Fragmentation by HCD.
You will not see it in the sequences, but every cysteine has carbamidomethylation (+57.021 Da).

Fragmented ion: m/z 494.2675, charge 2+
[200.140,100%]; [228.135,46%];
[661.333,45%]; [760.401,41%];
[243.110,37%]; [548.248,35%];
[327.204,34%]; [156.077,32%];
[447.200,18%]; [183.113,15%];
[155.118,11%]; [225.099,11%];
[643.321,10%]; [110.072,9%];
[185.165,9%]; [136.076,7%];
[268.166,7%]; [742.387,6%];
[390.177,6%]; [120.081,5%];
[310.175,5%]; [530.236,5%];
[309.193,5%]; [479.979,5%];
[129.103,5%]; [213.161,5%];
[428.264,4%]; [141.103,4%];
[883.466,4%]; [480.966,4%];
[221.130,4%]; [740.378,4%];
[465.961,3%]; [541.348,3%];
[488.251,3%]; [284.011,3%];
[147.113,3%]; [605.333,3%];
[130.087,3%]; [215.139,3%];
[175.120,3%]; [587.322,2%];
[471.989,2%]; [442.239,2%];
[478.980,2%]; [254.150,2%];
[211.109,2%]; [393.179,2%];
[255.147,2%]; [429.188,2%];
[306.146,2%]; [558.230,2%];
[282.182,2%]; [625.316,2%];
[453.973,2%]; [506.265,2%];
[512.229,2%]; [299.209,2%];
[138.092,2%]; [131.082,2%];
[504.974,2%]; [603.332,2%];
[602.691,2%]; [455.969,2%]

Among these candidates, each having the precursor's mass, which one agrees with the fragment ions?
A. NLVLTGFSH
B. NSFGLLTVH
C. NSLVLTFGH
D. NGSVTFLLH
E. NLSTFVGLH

A. Matched ions (b and y): 9 for A, 2 for B, 1 for C, 1 for D and 3 for E.

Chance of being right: 99%
Assigned peaks:
a2 200.140
b2 228.135
y6 661.333
y7 760.401
y2 243.110
y5 548.248
b3 327.204
y1 156.077
y4 447.200
y2-H2O 225.099
y6-H2O 643.321
imm(H) 110.072
int(LV-CO) 185.165
y7-H2O 742.387
y3 390.177
imm(F) 120.081
b3-NH3 310.175
y5-H2O 530.236
b3-H2O 309.193
int(LV) 213.161
int(LT) 215.139
b2-NH3 211.109
int(TGFS) 393.179
y4-H2O 429.188
int(TGF) 306.146
a3 299.209